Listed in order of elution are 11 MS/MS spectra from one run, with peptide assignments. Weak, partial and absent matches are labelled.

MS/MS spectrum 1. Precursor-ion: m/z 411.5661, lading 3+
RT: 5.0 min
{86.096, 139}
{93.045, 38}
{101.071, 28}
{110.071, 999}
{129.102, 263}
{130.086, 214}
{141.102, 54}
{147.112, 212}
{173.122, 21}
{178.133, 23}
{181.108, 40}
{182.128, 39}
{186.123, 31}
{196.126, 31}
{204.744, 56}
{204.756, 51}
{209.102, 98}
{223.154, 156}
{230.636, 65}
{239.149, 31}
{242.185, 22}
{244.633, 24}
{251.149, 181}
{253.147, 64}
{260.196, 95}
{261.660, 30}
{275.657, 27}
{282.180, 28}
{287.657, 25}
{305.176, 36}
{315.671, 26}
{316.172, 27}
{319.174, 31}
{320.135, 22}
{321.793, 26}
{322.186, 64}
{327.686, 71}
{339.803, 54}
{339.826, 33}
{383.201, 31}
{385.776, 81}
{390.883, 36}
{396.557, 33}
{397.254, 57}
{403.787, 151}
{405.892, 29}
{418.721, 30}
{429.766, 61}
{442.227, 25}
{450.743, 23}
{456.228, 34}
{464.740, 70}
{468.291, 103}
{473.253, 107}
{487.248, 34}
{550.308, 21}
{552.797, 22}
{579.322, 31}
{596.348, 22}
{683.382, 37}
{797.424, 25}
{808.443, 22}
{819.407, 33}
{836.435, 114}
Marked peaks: 147.112 y1 +K; 260.196 y2 +L; 397.254 y3 +H; 468.291 y4 +A; 596.348 y5 +Q; 683.382 y6 +S; 797.424 y7 +N; 251.149 b2 +HL; 550.308 b4 +K[Carbamidomethyl]N; 275.657 b4^2; 319.174 b5^2 +S; 383.201 b6^2 +Q; 836.435 b7 +A; 418.721 b7^2; 487.248 b8^2 +H; 129.102 y1-H2O; 130.086 y1-NH3; 242.185 y2-H2O; 579.322 y5-NH3; 819.407 b7-NH3; 223.154 a2; 808.443 a7; 405.892 parent-NH3^3; 181.108 internal-AH-CO; 209.102 internal-AH; 322.186 internal-AHL; 86.096 imm(L/I); 101.071 imm(Q); 110.071 imm(H)
Plausible peptides:
1. HLK[Carbamidomethyl]NSQAHLK 90%
Explained intensity: 67%
Bonds covered: 8 of 9

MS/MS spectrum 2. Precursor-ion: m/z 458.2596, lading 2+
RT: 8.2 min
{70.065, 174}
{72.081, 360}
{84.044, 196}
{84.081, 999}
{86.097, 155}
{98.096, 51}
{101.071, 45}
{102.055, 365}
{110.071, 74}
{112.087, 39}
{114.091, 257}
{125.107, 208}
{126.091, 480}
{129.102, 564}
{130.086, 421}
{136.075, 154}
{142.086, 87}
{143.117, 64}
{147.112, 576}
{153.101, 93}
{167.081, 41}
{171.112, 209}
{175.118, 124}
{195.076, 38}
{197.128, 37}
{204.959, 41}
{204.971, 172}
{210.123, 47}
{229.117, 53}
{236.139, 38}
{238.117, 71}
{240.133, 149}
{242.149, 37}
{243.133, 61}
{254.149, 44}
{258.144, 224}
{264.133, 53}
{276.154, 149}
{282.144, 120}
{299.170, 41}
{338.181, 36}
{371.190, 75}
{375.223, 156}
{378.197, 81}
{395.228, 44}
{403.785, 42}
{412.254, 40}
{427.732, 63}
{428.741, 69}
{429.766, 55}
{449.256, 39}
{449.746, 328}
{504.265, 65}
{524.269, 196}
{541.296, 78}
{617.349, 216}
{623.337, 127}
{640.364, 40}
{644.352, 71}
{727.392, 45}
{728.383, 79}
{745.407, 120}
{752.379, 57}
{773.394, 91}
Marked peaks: 147.112 y1 +K; 276.154 y2 +E; 375.223 y3 +V; 504.265 y4 +E; 617.349 y5 +L; 745.407 y6 +Q; 171.112 b1 +[Acetyl]-K; 299.170 b2 +Q; 412.254 b3 +L; 541.296 b4 +E; 640.364 b5 +V; 129.102 y1-H2O; 130.086 y1-NH3; 258.144 y2-H2O; 727.392 y6-H2O; 728.383 y6-NH3; 282.144 b2-NH3; 395.228 b3-NH3; 524.269 b4-NH3; 623.337 b5-NH3; 752.379 b6-NH3; 143.117 a1; 449.256 parent-H2O^2; 449.746 parent-NH3^2; 229.117 internal-EV; 242.149 internal-QL; 243.133 internal-LE; 371.190 internal-QLE; 72.081 imm(V); 84.044 imm(E-H2O); 84.081 imm(K-NH3); 86.097 imm(L/I); 101.071 imm(Q); 102.055 imm(E)
Plausible peptides:
1. [Acetyl]-KQLEVEK 90%
Explained intensity: 68%
Bonds covered: 6 of 6

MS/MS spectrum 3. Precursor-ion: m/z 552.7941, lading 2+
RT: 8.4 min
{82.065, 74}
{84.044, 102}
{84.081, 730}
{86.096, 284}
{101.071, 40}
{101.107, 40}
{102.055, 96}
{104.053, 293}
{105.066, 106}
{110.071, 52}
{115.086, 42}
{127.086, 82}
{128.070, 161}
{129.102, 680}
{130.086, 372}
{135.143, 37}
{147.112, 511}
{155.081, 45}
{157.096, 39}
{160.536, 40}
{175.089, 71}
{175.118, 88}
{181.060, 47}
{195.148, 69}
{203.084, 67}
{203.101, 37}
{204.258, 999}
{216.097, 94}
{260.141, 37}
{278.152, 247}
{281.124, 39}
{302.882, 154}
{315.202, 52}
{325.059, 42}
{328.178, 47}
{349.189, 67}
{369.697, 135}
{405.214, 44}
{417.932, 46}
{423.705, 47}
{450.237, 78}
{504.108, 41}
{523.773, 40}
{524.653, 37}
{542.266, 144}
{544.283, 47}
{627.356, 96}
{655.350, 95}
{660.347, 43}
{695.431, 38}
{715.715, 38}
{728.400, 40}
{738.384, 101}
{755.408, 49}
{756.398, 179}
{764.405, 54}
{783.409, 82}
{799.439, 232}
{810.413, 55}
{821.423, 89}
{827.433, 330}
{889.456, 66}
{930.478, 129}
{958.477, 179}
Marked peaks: 147.112 y1 +K; 278.152 y2 +M; 349.189 y3 +A; 450.237 y4 +T; 542.266 b4; 655.350 b5 +L; 328.178 b5^2; 756.398 b6 +T; 827.433 b7 +A; 958.477 b8 +M; 129.102 y1-H2O; 130.086 y1-NH3; 260.141 y2-H2O; 738.384 b6-H2O; 369.697 b6-H2O^2; 810.413 b7-NH3; 405.214 b7-H2O^2; 627.356 a5; 728.400 a6; 799.439 a7; 930.478 a8; 544.283 parent-NH3^2; 84.044 imm(Q-NH3); 84.081 imm(K-NH3); 86.096 imm(L/I); 101.071 imm(Q); 101.107 imm(K); 104.053 imm(M)
Plausible peptides:
1. RQ[Deamidated]QQLTAMK 50%
2. RQQ[Deamidated]QLTAMK 25%
3. RQQQ[Deamidated]LTAMK 20%

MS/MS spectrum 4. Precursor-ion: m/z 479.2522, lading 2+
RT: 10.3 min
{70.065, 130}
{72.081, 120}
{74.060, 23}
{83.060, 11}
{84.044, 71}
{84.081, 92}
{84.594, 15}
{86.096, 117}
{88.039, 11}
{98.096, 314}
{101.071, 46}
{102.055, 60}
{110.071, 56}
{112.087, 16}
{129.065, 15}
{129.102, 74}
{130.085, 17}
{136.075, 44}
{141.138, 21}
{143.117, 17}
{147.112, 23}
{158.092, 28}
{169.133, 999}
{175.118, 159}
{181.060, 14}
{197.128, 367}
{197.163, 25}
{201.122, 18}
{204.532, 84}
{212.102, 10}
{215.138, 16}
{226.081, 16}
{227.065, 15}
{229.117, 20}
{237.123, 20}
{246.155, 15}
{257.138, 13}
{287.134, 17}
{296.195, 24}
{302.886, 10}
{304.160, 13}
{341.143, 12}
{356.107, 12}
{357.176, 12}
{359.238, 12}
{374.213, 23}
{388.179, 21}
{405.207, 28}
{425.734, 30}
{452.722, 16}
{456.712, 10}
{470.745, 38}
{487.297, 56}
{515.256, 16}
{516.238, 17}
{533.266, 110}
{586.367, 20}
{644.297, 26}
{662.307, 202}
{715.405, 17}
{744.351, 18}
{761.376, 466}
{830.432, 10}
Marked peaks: 175.118 y1 +R; 304.160 y2 +E; 405.207 y3 +T; 533.266 y4 +Q; 662.307 y5 +E; 761.376 y6 +V; 197.128 b2 +[Delta:H(2)C(2)]-AV; 296.195 b3 +V; 158.092 y1-NH3; 287.134 y2-NH3; 388.179 y3-NH3; 515.256 y4-H2O; 516.238 y4-NH3; 644.297 y5-H2O; 744.351 y6-NH3; 70.065 a1; 169.133 a2; 201.122 internal-VE-CO; 229.117 internal-VE; 357.176 internal-VEQ; 72.081 imm(V); 74.060 imm(T); 84.044 imm(E-H2O); 101.071 imm(Q); 102.055 imm(E); 112.087 imm(R-NH3)
Plausible peptides:
1. [Delta:H(2)C(2)]-AVVEQTER 85%
Explained intensity: 70%
Bonds covered: 6 of 7

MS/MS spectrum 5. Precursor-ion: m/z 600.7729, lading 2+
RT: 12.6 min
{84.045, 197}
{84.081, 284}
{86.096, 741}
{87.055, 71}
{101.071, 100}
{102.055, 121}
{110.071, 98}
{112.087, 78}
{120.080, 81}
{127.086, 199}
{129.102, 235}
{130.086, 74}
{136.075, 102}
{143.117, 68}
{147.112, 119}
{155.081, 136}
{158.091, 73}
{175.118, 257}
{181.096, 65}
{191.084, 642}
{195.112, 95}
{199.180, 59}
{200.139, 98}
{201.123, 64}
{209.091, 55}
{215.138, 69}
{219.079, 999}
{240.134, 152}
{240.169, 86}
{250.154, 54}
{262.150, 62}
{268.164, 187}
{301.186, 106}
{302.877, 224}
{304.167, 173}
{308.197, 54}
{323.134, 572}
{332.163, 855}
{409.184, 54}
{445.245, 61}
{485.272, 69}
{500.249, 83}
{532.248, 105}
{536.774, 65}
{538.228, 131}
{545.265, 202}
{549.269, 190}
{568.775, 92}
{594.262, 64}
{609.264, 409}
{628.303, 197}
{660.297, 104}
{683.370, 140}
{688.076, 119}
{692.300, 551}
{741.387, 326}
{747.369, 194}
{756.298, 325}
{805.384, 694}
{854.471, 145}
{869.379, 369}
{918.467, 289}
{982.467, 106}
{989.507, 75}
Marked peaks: 175.118 y1 +R; 262.150 y2 +S; 756.298 y6; 869.379 y7 +L; 982.467 y8 +L; 219.079 b2 +M[Oxidation]A; 332.163 b3 +L; 445.245 b4 +L; 158.091 y1-NH3; 155.081 b2-CH4SO; 268.164 b3-CH4SO; 191.084 a2; 304.167 a3; 568.775 parent-CH4SO^2; 84.045 imm(E-H2O); 86.096 imm(L/I); 102.055 imm(E); 112.087 imm(R-NH3)
Plausible peptides:
1. M[Oxidation]ALLM[Dioxidation]AEMSR 55%
2. M[Oxidation]ALLMAEM[Dioxidation]SR 35%

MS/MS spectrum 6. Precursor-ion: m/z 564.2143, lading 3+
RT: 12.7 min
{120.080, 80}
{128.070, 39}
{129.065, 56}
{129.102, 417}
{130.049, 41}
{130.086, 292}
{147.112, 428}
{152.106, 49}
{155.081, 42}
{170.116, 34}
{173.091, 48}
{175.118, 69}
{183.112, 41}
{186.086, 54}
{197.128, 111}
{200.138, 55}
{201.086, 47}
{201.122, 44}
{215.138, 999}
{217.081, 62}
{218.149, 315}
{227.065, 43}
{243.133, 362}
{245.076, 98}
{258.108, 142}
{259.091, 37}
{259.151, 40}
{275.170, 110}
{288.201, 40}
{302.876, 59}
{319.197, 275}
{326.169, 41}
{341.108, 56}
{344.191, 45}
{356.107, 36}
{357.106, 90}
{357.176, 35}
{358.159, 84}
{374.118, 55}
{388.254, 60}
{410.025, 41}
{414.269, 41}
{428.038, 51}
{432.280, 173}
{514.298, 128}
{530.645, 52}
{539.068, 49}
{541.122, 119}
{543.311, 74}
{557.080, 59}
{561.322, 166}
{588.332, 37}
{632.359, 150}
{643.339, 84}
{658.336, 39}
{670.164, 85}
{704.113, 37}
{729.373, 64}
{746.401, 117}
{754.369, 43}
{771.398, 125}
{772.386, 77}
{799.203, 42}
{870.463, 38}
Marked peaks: 147.112 y1 +K; 218.149 y2 +A; 319.197 y3 +T; 432.280 y4 +L; 561.322 y5 +E; 632.359 y6 +A; 746.401 y7 +N; 243.133 b2 +LE; 358.159 b3 +D; 129.102 y1-H2O; 130.086 y1-NH3; 200.138 y2-H2O; 201.122 y2-NH3; 414.269 y4-H2O; 543.311 y5-H2O; 729.373 y7-NH3; 215.138 a2; 155.081 internal-TA-H2O; 173.091 internal-TA; 186.086 internal-NA; 201.086 internal-AE; 217.081 internal-ED-CO; 227.065 internal-ED-H2O; 245.076 internal-ED; 259.091 internal-EE
Plausible peptides:
1. LEDEEEM[Oxidation]NAELTAK with an iron(III) ion in place of three protons (+52.911 Da) (unlocalised) 90%

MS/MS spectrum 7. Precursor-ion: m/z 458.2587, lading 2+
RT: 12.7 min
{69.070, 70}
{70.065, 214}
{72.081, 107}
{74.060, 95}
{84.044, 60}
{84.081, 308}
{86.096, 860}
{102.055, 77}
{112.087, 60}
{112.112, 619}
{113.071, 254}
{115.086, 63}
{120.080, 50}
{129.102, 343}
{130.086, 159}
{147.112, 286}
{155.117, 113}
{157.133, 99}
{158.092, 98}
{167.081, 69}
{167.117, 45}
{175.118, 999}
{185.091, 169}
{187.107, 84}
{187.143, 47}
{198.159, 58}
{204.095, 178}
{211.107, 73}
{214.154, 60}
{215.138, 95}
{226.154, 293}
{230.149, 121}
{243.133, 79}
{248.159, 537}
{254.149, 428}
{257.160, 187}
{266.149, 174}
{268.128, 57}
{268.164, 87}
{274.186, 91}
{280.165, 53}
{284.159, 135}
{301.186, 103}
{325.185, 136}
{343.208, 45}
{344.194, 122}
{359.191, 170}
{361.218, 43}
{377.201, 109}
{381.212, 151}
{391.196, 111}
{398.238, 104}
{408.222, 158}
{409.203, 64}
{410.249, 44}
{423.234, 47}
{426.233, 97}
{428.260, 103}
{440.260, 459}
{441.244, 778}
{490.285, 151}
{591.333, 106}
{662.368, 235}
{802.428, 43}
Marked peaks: 147.112 y1 +K; 248.159 y2 +T; 377.201 y3 +E; 490.285 y4 +L; 591.333 y5 +T; 662.368 y6 +A; 254.149 b2 +[Delta:H(2)C(2)]-IN; 325.185 b3 +A; 426.233 b4 +T; 129.102 y1-H2O; 130.086 y1-NH3; 230.149 y2-H2O; 359.191 y3-H2O; 408.222 b4-H2O; 409.203 b4-NH3; 112.112 a1; 226.154 a2; 398.238 a4; 74.060 imm(T); 84.044 imm(E-H2O); 84.081 imm(K-NH3); 86.096 imm(L/I); 102.055 imm(E)
Plausible peptides:
1. [Delta:H(2)C(2)]-INATLETK 85%
Explained intensity: 48%
Bonds covered: 6 of 7

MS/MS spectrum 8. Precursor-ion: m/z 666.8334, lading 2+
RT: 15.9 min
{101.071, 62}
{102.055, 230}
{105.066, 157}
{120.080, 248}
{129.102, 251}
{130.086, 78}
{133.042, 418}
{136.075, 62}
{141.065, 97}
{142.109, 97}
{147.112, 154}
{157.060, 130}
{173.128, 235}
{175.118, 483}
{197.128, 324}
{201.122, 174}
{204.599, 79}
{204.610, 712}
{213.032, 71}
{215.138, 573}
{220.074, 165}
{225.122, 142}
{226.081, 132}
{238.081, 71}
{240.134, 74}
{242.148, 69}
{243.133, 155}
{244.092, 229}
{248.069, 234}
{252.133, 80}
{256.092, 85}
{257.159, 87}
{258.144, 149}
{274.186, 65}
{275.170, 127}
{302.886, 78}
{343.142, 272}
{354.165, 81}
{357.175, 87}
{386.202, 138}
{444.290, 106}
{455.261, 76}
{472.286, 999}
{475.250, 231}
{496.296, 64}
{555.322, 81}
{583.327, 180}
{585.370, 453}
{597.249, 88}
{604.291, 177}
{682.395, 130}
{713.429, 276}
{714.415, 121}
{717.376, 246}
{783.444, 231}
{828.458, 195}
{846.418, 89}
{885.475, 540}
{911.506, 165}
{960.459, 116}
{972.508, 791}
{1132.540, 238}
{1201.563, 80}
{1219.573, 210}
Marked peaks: 175.118 y1 +R; 274.186 y2 +V; 472.286 y4 +PT; 585.370 y5 +L; 713.429 y6 +Q; 828.458 y7 +N[Deamidated]; 885.475 y8 +G; 972.508 y9 +S; 1132.540 y10 +C[Carbamidomethyl]; 1219.573 y11 +S; 201.122 b2 +IS; 257.159 y2-NH3; 455.261 y4-NH3; 1201.563 y11-H2O; 343.142 b3-H2O; 173.128 a2; 357.175 internal-N[Deamidated]QL; 101.071 imm(Q); 133.042 imm(C(cam))
Plausible peptides:
1. ISC[Carbamidomethyl]SGN[Deamidated]QLPTVR 60%
2. ISC[Carbamidomethyl]SGNQ[Deamidated]LPTVR 40%

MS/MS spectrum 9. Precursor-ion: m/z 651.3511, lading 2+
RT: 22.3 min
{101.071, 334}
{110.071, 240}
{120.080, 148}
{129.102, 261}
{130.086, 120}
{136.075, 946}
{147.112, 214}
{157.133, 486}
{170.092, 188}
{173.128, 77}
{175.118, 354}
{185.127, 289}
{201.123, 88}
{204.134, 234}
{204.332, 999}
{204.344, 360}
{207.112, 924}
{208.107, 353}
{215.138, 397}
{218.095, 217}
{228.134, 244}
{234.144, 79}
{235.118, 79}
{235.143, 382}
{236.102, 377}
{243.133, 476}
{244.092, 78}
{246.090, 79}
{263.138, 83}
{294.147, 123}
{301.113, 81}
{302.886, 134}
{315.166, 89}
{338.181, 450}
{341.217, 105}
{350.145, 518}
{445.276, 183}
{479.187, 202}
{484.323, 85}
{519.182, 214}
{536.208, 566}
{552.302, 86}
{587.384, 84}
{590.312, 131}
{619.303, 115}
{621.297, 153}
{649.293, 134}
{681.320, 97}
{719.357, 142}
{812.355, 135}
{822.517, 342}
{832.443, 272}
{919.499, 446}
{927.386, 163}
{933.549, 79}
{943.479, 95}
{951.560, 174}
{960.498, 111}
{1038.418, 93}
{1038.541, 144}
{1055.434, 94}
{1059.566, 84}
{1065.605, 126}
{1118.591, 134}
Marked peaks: 147.112 y1 +K; 234.144 y2 +S; 590.312 y5 +DLQ; 719.357 y6 +Q[Deamidated]; 832.443 y7 +L; 960.498 y8 +Q; 1059.566 y9 +V; 243.133 b2 +LE; 129.102 y1-H2O; 130.086 y1-NH3; 943.479 y8-NH3; 215.138 a2; 101.071 imm(Q)
Plausible peptides:
1. LEVQLQ[Deamidated]DLQSK 90%
Explained intensity: 18%
Bonds covered: 7 of 10

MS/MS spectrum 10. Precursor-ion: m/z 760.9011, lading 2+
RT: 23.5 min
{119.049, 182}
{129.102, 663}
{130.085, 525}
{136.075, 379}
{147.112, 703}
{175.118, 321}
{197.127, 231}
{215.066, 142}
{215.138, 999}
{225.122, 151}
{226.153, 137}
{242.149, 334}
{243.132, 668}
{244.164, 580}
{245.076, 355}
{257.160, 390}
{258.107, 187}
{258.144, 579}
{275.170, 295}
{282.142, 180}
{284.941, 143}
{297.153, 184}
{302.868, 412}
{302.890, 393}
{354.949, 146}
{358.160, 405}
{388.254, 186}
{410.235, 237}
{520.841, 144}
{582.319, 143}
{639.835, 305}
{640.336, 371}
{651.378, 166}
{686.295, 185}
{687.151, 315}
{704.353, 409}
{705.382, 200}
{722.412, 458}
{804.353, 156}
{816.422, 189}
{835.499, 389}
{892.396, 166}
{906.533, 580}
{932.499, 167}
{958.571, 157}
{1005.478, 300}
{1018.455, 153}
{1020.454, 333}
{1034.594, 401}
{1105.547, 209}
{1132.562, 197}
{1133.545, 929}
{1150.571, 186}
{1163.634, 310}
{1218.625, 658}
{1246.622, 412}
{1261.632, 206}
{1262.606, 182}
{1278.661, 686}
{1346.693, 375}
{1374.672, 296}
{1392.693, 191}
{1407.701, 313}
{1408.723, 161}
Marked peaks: no ion series assigned
Plausible peptides: unassigned

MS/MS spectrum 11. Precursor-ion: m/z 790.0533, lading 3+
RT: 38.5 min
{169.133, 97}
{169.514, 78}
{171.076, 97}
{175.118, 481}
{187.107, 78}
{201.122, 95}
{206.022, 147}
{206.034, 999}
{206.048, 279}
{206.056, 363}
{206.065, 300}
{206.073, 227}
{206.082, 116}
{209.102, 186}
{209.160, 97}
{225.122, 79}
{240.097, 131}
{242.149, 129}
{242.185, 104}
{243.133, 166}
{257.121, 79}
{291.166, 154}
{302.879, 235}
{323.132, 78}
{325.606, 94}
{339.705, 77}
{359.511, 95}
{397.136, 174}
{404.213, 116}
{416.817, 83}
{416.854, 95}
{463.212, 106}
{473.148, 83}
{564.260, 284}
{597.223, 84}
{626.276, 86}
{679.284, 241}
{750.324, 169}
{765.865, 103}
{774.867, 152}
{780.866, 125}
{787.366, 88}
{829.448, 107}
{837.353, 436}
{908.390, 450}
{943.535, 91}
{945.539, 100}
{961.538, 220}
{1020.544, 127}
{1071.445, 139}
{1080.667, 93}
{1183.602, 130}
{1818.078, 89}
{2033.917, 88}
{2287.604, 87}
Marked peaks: 291.166 y3 +SGK; 463.212 y5 +GD; 564.260 y6 +T; 679.284 y7 +D; 750.324 y8 +A; 837.353 y9 +S; 908.390 y10 +A; 1071.445 y11 +Y; 961.538 b9; 187.107 y2-NH3
Plausible peptides:
1. SSLKLM[Oxidation]ATLFSTYASADTGDSGK with an M+1 precursor 90%
Explained intensity: 25%
Bonds covered: 9 of 22

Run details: The sample originates from Mus musculus. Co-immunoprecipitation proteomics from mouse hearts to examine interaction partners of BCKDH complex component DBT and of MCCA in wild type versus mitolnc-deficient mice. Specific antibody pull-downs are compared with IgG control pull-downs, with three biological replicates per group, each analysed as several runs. Recorded for this sample: genotype: wild type; treatment: anti-DBT antibody pull-down. Enzymatic digestion was performed using trypsin. Fragmentation was carried out by HCD, with Q Exactive as the instrument.